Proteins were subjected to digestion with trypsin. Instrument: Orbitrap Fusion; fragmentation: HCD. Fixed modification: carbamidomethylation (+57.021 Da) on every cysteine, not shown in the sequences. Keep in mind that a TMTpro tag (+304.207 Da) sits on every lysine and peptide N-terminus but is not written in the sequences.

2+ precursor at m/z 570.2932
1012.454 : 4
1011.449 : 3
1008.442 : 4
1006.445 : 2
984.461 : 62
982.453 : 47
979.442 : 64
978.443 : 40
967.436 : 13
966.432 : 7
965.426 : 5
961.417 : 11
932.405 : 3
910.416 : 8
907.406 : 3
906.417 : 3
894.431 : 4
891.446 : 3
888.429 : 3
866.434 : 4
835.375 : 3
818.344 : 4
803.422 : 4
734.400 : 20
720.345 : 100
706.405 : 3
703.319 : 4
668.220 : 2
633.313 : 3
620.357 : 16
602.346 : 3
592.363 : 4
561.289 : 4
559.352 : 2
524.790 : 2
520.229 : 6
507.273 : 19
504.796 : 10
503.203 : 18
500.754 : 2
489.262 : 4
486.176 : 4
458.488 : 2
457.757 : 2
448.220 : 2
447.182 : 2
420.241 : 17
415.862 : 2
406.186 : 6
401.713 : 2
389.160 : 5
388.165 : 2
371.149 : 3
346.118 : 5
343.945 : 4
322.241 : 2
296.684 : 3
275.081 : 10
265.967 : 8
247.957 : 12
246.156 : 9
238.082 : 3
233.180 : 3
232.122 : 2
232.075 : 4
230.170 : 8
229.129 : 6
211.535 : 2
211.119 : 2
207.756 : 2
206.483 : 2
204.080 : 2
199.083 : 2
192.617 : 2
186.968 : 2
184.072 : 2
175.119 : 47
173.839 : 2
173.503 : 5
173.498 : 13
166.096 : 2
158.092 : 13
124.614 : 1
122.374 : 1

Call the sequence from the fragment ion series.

The precursor's neutral mass is 1138.572 Da, given m/z 570.2932 and charge 2+.

In the y series, reading runs from the C-terminus and begins at water plus a proton (19.018):
y1 175.119: +156.101 = R
y2 246.156: +71.037 = A
y3 406.186: +160.030 = C(+57.02)
y4 520.229: +114.043 = N
y5 633.313: +113.084 = L/I
y6 720.345: +87.032 = S
Step from the final y ion to the whole peptide (MH+): 419.23 = D with the terminal +304.21

b fragments, read from the N-terminus, starting with one proton (1.007):
b1 420.241: +419.234 = D with the terminal +304.21
b2 507.273: +87.032 = S
b3 620.357: +113.084 = L/I
b4 734.400: +114.043 = N
b5 894.431: +160.031 = C(+57.02)
Step from the final b ion to the whole peptide (MH+ - H2O): 227.14 = perhaps A + R, or L/I + N, or Q + V (order unknown)

Calculated mass 1138.573 Da; matched peptide DSINCAR. Telling L from I takes more than these masses.

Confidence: 0.99
Fragment annotation:
* 175.119 = y1
* 246.156 = y2
* 406.186 = y3
* 520.229 = y4
* 633.313 = y5
* 720.345 = y6
* 420.241 = b1
* 507.273 = b2
* 620.357 = b3
* 734.400 = b4
* 894.431 = b5
* 158.092 = y1-17
* 229.129 = y2-17
* 389.160 = y3-17
* 503.203 = y4-17
* 703.319 = y6-17
* 489.262 = b2-18
* 602.346 = b3-18
* 592.363 = a3
* 706.405 = a4
* 866.434 = a5
* 561.289 = prec-18^2
* 204.080 = int. CA-28
* 232.075 = int. CA
* 275.081 = int. NC
* 346.118 = int. NCA
* 388.165 = int. INC